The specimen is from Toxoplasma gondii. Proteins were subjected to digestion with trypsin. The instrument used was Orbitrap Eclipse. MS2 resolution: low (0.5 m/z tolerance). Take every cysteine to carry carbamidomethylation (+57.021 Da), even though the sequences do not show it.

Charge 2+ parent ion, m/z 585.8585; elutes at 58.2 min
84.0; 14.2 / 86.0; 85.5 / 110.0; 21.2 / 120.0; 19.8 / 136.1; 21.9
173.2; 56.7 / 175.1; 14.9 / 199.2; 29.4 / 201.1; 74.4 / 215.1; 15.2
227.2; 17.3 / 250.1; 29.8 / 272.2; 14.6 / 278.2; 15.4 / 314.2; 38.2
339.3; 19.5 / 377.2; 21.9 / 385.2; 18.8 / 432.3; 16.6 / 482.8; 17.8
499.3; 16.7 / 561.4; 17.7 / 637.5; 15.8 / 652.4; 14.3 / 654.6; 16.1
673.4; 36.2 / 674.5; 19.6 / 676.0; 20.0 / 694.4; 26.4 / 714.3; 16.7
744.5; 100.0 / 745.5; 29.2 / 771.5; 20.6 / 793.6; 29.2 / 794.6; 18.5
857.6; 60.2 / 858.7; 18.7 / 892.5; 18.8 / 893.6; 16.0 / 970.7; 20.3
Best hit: SLLLASPGTIAK (0.90)
Modifications: none; Molecular formula: C53H95N13O16; Intensity explained: 51%; Backbone bonds with an ion: 5 of 11; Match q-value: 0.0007; Taxon: Toxoplasma gondii; Measured neutral mass: 1169.702 Da
Annotation: 432.3 y4 | 673.4 y7 +SPG | 744.5 y8 +A | 857.6 y9 +L | 970.7 y10 +L | 201.1 b2 +SL | 314.2 b3 +L | 173.2 a2 | 86.0 imm. L/I | 674.5 y7 M+1 | 745.5 y8 M+1 | 858.7 y9 M+1